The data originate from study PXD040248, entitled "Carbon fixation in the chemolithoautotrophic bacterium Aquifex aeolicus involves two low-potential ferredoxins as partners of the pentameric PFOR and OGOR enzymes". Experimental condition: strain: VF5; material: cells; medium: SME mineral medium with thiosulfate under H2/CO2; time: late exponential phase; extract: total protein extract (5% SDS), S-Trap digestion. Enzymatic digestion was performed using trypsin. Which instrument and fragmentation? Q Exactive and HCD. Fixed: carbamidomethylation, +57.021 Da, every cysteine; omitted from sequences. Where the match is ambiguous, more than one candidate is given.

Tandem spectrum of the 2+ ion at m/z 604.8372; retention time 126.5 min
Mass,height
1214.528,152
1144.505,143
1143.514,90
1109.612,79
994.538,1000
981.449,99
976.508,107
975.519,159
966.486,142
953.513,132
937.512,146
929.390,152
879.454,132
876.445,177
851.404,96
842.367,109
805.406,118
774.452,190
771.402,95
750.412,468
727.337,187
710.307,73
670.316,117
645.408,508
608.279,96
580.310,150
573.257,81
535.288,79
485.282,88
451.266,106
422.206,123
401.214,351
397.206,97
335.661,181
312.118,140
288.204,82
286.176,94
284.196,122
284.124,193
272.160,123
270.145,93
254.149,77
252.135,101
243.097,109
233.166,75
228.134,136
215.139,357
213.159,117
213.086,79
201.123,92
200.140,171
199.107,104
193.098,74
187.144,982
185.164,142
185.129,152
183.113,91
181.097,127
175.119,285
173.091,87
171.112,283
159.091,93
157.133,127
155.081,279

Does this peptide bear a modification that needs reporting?
No, nothing to report.

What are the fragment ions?
994.538 y8
187.144 a2
645.408 y5
215.139 b2
175.119 y1
774.452 y6
937.512 y7
272.160 b3
288.204 y2
254.149 b3-H2O

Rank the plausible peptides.
TLGYEPLFLR
Posterior probability: 99%

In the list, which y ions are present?
y1, y2, y5, y6, y7 and y8.

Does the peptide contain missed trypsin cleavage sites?
No.